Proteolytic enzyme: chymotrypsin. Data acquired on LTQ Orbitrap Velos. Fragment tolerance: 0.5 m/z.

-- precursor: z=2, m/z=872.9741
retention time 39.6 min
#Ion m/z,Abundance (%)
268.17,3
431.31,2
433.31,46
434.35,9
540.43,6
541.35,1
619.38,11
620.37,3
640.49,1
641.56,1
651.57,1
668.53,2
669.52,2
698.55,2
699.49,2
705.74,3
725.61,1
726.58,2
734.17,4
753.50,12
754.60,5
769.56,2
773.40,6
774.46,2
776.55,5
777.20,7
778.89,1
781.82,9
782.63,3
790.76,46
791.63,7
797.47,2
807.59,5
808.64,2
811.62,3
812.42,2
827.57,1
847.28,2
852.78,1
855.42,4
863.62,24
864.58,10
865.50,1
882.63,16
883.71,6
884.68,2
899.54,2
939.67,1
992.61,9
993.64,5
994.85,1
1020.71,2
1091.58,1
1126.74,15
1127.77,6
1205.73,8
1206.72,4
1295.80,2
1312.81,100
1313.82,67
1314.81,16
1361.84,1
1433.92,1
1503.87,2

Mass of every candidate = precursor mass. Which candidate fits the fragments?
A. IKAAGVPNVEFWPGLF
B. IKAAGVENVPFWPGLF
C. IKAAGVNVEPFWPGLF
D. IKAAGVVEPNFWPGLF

C: IKAAGVNVEPFWPGLF. Ion matches (b and y): 12 for A, 14 for B, 16 for C and 12 for D.

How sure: 99%
Ions assigned: b12 at 1312.81 | b12 iso1 at 1313.82 | b15²⁺ at 790.76 | y4 at 433.31 | y7 at 863.62 | b9 at 882.63 | b11 at 1126.74 | b8 at 753.50 | y5 at 619.38 | y8 at 992.61 | y4 iso1 at 434.35 | y10 at 1205.73 | b6 at 540.43 | b9 iso1 at 883.71 | b11 iso1 at 1127.77 | y15-H2O²⁺ at 807.59 | y8 iso1 at 993.64 | b8 iso1 at 754.60 | b14²⁺ at 734.17 | y10 iso1 at 1206.72 | y5 iso1 at 620.37 | b6 iso1 at 541.35